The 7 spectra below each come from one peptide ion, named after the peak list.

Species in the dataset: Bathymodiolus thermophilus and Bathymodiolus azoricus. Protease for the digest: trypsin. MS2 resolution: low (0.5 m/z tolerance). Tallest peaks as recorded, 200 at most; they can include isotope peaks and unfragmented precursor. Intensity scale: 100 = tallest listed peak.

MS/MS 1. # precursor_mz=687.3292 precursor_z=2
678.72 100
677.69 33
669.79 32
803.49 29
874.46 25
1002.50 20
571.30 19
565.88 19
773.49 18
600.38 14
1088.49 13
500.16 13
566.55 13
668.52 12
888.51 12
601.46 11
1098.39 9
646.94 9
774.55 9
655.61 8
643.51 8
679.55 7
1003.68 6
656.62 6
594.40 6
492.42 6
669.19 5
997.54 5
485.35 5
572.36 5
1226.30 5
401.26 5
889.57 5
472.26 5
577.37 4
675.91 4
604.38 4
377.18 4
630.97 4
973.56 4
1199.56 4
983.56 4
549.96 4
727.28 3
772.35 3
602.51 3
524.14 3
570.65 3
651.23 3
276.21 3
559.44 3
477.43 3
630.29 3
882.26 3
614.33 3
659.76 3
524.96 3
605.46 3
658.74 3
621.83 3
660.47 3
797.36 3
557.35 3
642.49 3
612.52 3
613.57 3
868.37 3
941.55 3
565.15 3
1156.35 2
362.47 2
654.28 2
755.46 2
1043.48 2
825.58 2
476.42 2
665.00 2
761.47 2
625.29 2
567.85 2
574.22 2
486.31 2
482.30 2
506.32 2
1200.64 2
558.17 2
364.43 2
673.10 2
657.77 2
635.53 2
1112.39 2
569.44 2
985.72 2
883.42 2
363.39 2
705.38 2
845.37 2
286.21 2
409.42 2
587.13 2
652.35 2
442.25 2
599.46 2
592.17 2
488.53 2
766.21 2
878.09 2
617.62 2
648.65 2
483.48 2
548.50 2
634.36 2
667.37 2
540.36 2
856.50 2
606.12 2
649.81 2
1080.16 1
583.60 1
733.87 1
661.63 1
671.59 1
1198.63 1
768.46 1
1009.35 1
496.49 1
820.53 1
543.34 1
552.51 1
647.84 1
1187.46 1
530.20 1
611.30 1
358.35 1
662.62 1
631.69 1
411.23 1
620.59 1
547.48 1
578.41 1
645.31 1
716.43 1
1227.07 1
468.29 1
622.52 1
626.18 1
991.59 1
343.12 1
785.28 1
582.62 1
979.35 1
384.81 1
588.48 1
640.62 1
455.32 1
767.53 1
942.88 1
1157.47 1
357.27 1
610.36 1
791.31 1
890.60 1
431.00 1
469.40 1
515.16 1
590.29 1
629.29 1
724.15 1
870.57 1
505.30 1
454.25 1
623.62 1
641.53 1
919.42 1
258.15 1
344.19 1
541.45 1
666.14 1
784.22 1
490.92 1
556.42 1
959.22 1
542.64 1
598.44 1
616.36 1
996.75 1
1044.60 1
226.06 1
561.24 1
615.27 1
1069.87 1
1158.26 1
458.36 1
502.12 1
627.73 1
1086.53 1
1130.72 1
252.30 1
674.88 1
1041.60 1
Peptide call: DAVDVAPEAETKE
Conf.: high, 90%
Mods: none; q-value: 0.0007; Order taken from the database: D1-V3, K12-E13
Fragment annotation:
ion	m/z
y2	276.21
y3	377.18
b4	401.26
a5	472.26
b5-18	482.30
b5	500.16
y4	506.32
b6	571.30
b6 iso1	572.36
y5	577.37
y5 iso1	578.41
b7	668.52
precursor-18^2+	678.72
b8	797.36
y7	803.49
b9	868.37
y8	874.46
y9	973.56
b10	997.54
y10	1088.49
b11	1098.39

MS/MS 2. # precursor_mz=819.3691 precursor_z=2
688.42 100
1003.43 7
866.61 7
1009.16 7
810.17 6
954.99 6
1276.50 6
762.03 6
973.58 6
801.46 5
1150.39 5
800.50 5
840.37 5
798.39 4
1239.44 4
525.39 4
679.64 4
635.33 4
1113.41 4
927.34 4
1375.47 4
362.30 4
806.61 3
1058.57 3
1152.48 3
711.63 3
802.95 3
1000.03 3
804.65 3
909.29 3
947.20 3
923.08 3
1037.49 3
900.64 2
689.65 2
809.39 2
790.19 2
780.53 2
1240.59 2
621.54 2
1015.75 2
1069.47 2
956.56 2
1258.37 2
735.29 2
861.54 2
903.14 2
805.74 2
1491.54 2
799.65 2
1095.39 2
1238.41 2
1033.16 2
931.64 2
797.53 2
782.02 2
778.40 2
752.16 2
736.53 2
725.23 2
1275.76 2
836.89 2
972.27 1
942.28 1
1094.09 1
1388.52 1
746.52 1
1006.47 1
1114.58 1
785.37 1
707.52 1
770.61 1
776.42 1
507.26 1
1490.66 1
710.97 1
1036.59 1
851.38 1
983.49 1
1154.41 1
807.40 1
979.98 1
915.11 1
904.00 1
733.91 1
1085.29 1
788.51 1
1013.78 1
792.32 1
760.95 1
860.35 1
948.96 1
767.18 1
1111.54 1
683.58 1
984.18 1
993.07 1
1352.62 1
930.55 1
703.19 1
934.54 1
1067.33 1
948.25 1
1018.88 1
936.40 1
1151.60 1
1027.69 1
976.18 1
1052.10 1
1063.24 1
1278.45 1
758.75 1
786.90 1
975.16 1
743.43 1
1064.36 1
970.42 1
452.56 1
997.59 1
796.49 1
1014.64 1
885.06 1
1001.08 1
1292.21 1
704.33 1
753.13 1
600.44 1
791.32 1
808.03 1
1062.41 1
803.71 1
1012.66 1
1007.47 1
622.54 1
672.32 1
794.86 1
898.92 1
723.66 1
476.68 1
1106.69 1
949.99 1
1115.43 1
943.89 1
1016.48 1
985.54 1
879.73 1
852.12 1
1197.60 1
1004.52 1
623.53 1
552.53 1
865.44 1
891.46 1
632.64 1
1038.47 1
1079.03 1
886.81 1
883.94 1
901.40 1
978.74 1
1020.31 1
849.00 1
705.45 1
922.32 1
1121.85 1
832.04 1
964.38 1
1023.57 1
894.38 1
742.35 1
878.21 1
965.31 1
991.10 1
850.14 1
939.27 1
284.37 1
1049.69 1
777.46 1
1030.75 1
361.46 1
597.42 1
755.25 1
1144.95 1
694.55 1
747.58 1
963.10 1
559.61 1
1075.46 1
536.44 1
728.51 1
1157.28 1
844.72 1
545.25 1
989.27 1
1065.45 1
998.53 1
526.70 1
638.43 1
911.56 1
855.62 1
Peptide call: DFPQFYEWYSQK
Conf.: very high, 99%
Mods: none; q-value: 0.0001; Order taken from the database: P3-Q4, S10-K12
Fragment annotation:
ion	m/z
y3	362.30
y4	525.39
b5	635.33
y10^2+	688.42
y11^2+	762.03
b6	798.39
y6	840.37
b7-18	909.29
b7	927.34
y7	1003.43
y7 iso1	1004.52
b8	1113.41
b8 iso1	1114.58
y8	1150.39
b9	1276.50
y10	1375.47

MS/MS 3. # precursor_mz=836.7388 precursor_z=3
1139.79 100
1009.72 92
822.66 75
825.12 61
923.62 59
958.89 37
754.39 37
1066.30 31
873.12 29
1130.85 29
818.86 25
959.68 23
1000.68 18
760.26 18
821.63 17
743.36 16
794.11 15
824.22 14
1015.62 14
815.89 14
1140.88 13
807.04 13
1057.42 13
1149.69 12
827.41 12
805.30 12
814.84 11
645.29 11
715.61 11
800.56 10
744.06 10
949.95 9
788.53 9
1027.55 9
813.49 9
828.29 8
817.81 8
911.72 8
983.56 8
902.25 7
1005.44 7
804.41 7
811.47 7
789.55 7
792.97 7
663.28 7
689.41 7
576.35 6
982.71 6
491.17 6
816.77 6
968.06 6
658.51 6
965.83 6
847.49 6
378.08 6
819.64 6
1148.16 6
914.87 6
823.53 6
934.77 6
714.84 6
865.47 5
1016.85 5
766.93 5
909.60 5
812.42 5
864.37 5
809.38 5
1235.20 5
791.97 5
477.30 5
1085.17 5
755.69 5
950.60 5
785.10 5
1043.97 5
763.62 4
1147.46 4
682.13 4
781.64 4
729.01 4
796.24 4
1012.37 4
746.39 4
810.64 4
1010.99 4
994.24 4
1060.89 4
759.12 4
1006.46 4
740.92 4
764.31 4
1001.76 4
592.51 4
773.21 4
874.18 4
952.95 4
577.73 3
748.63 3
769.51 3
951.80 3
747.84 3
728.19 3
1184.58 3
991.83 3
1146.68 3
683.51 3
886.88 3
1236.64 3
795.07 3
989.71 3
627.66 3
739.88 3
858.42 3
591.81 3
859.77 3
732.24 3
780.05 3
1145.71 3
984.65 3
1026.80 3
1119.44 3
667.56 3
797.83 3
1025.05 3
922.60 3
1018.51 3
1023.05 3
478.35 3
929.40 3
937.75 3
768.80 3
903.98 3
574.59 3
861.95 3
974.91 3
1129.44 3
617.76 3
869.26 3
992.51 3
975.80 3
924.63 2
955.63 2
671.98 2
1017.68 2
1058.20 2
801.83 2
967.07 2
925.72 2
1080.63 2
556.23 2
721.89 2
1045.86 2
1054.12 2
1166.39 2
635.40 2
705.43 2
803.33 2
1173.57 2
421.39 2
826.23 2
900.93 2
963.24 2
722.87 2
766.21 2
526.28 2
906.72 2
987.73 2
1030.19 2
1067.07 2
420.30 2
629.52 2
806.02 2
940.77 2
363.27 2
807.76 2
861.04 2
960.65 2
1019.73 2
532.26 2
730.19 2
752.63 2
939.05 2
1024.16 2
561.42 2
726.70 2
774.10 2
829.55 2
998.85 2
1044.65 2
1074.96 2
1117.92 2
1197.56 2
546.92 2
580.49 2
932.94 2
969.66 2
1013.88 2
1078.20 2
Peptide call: TEFLTATTGTGLMNSSFDAYKPR
Conf.: very high, 99%
Mods: none; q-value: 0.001; Order taken from the database: T1-E2, G11-M13, N14-S15, F17-R23
Fragment annotation:
ion	m/z
b6-18	645.29
y13^2+	743.36
y21^3+	760.26
y14^2+	794.11
b16^2+	807.04
y15-18^2+	813.49
y15^2+	822.66
b8	865.47
y16^2+	873.12
y17^2+	923.62
y18-18^2+	949.95
y18^2+	958.89
y8	983.56
y8 iso1	984.65
y19-18^2+	1000.68
y19^2+	1009.72
y20^2+	1066.30
y21^2+	1139.79
y10	1184.58

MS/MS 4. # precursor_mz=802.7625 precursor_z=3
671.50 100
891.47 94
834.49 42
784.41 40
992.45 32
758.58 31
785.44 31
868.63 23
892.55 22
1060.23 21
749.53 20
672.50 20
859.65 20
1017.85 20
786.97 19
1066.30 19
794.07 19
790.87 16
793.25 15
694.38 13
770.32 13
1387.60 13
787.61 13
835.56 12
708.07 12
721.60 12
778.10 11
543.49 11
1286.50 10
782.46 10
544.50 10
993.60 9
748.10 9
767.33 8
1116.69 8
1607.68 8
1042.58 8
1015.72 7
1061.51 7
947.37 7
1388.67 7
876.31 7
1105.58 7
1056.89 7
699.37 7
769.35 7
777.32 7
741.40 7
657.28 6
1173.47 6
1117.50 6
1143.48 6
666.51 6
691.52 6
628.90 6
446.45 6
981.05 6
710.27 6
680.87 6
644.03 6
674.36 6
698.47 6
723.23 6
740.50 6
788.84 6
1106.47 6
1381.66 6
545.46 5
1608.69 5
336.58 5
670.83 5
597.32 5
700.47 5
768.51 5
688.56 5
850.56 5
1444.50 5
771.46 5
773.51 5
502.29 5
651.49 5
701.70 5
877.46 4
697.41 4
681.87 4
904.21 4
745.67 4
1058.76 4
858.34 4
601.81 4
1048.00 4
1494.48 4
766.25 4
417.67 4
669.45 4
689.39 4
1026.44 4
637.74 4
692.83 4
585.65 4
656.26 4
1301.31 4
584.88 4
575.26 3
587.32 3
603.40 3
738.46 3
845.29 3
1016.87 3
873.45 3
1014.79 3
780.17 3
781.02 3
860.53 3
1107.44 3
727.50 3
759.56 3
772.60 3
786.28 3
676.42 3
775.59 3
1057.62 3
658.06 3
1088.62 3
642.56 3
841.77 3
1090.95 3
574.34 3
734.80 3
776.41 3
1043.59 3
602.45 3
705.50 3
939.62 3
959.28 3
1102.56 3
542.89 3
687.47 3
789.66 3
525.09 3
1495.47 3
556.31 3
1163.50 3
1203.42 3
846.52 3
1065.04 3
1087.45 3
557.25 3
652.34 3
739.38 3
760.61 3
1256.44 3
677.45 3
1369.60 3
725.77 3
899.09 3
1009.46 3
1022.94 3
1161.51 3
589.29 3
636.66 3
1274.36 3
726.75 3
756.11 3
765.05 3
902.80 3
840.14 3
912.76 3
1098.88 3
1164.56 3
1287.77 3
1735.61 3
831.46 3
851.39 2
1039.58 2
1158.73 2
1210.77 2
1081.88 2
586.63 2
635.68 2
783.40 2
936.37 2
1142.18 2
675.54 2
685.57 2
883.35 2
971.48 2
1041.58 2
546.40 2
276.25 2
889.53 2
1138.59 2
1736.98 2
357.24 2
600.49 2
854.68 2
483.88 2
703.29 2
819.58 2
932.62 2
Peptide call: ILKPMSGESSSLALTGYPQGLTR
Conf.: very high, 99%
Mods: none; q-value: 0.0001; Order taken from the database: I1-S6, G7-A13, Q19-L21
Fragment annotation:
ion	m/z
y2	276.25
y5	574.34
y6	671.50
y6 iso1	672.50
b14^2+	708.07
y21-18^3+	721.60
b15-18^2+	749.53
b15^2+	758.58
y15-18^2+ or y15-17^2+	767.33
b16-18^2+	778.10
b16^2+	786.97
y7	834.49
y7 iso1	835.56
b17-18^2+	859.65
b17^2+	868.63
y8	891.47
y8 iso1	892.55
y9	992.45
y9 iso1	993.60
y20-18^2+ or y20-17^2+	1017.85
b21^2+	1066.30
y10	1105.58
y10 iso1	1106.47
b22^2+	1116.69
y17	1736.98

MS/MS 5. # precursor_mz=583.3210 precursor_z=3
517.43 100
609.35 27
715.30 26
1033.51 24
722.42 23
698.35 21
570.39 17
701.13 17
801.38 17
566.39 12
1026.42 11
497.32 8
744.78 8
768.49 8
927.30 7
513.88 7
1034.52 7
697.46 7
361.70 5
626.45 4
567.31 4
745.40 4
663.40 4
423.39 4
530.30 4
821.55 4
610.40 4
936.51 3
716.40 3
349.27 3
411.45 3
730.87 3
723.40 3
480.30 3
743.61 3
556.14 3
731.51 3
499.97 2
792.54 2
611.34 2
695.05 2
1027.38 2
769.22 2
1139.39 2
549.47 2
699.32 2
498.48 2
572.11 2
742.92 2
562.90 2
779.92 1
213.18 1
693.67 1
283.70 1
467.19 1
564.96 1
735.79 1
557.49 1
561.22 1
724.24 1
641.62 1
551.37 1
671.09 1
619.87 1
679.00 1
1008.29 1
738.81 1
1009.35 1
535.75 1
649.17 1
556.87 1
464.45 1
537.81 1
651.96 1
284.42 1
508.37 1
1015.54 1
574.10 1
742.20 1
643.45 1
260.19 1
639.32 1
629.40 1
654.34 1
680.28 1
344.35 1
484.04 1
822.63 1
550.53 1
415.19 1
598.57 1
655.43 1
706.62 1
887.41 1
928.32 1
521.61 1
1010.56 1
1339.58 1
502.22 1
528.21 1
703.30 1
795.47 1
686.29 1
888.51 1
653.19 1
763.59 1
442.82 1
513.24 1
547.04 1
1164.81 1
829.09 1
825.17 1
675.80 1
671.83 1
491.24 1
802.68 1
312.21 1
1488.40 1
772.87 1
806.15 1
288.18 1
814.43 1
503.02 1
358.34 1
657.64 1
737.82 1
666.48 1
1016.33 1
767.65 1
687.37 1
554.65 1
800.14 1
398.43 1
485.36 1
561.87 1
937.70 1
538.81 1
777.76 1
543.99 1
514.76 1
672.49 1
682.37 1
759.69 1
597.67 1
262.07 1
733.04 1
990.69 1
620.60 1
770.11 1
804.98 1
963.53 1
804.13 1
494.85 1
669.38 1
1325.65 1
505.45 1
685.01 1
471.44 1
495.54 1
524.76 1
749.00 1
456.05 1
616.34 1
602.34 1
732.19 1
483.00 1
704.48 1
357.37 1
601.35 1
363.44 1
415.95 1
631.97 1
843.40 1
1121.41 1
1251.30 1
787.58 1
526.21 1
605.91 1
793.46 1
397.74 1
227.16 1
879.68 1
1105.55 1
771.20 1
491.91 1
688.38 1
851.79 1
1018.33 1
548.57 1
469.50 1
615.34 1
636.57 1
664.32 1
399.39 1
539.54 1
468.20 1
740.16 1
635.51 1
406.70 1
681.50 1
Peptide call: VLANVSMPDVLWYLK
Conf.: very high, 99%
Mods: none; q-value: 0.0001; Order taken from the database: V1-L2, A3-V5, S6-M7
Fragment annotation:
ion	m/z
b7-18^2+	349.27
y5^2+	361.70
y6^2+	411.45
b5-17	480.30
b5	497.32
b5 iso1	498.48
b10^2+	513.88
y8^2+	517.43
b6-18	566.39
b11^2+	570.39
y4	609.35
y4 iso1	610.40
y10^2+	626.45
b12^2+	663.40
b7-17	698.35
b7-17 iso1	699.32
b7	715.30
b7 iso1	716.40
y5	722.42
y5 iso1	723.40
b13^2+	744.78
y13^2+	768.49
b14-18^2+	792.54
b14^2+	801.38
y6	821.55
y6 iso1	822.63
b9	927.30
b9 iso1	928.32
y7	936.51
y7 iso1	937.70
b10	1026.42
b10 iso1	1027.38
y8	1033.51
y8 iso1	1034.52

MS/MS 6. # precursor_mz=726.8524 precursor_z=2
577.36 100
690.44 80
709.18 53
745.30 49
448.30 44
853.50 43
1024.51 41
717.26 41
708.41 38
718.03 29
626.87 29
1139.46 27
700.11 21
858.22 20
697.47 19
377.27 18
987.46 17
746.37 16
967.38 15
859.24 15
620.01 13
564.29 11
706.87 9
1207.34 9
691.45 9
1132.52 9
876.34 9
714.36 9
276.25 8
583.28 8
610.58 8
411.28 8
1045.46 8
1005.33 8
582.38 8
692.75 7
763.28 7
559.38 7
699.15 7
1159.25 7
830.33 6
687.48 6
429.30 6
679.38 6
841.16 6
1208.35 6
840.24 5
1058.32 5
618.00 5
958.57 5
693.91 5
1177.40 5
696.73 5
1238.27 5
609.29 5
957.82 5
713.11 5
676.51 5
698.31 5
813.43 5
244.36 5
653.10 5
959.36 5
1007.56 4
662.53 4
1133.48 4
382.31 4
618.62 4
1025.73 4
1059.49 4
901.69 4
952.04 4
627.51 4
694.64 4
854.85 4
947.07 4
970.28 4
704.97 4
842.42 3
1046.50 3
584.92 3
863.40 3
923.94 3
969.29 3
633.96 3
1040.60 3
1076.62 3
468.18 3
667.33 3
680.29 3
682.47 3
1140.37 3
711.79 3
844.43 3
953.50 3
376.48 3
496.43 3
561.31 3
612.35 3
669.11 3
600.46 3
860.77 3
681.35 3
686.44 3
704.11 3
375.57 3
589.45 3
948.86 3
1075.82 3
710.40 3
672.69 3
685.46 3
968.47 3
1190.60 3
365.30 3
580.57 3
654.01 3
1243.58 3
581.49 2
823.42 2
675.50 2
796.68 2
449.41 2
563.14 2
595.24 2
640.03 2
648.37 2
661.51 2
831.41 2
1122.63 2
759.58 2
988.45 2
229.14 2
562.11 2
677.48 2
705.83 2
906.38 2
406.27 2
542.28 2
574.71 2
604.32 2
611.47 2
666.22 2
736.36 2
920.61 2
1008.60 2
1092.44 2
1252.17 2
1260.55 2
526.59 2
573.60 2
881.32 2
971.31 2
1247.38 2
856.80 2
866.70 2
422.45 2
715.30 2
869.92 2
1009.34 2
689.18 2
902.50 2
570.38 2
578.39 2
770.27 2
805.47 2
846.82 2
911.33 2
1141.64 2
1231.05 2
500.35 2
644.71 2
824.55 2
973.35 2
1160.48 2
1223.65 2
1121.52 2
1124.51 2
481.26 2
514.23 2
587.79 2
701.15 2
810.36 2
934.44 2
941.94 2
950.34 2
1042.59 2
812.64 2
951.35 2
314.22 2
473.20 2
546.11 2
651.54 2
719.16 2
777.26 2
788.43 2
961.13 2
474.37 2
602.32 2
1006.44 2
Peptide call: EALDGNYIEATTR
Conf.: very high, 99%
Mods: none; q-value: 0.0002; Order taken from the database: E1-A2, G5-N6, T12-R13
Fragment annotation:
ion	m/z
y2	276.25
y3	377.27
b4-18	411.28
b4	429.30
y4	448.30
y4 iso1	449.41
y5	577.36
y5 iso1	578.39
b6-17	583.28
y11^2+	626.87
y6	690.44
y6 iso1	691.45
b7-18	745.30
b7	763.28
y7	853.50
b8	876.34
b9-18	987.46
y9-17	1007.56
y9-17 iso1	1008.60
y9	1024.51
b10	1076.62
y10	1139.46
y10 iso1	1140.37

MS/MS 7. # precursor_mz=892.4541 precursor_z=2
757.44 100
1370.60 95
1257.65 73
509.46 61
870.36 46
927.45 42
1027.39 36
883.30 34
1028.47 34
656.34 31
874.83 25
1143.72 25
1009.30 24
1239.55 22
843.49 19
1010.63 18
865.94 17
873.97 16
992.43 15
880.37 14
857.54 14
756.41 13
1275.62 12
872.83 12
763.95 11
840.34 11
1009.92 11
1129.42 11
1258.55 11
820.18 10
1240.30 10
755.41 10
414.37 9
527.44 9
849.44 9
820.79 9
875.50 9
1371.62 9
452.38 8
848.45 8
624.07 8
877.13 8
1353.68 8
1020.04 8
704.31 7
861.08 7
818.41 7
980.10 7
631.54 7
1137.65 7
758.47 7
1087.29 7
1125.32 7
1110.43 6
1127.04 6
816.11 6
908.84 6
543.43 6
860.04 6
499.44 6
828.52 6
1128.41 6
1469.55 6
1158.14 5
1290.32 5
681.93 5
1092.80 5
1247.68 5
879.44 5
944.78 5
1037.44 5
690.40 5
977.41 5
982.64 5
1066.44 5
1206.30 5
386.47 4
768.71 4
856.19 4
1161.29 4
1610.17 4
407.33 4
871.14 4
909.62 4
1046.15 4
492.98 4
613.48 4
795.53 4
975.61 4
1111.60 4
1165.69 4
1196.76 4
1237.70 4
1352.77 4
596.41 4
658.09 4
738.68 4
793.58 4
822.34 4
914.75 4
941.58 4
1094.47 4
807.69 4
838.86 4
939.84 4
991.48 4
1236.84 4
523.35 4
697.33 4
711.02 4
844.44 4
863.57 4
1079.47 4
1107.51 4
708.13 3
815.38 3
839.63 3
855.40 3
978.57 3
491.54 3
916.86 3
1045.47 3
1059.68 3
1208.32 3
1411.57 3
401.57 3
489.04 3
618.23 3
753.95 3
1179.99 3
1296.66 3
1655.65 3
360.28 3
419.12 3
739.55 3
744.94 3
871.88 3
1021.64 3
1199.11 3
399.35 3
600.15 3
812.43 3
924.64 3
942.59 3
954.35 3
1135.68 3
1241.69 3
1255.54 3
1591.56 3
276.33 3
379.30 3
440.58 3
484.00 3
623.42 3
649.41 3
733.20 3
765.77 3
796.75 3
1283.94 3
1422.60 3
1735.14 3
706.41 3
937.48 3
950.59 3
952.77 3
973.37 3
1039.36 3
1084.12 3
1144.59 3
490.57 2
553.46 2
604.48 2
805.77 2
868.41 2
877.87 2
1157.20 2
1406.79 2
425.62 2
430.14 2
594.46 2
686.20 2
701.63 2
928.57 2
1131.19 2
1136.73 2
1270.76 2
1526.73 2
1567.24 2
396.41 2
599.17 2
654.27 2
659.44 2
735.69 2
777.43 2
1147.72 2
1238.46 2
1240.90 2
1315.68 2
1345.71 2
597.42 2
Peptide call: SGLGVLNDTGITFGGGYR
Conf.: very high, 99%
Mods: none; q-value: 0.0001; Order taken from the database: S1-G2, G4-V5, G15-R18
Fragment annotation:
ion	m/z
b5	414.37
y4	452.38
y5	509.46
b6	527.44
b7-18	623.42
y6	656.34
b8	756.41
y7	757.44
y7 iso1	758.47
y15^2+	763.95
y16^2+	820.79
b9-17	840.34
b9	857.54
y8	870.36
precursor-18^2+	883.30
y9	927.45
y9 iso1	928.57
b11-17 or y10-18	1010.63
b11	1027.39
y11	1143.72
y11 iso1	1144.59
y12-18	1239.55
y12	1257.65
y12 iso1	1258.55
b13	1275.62
b14-17	1315.68
y13	1370.60
y15	1526.73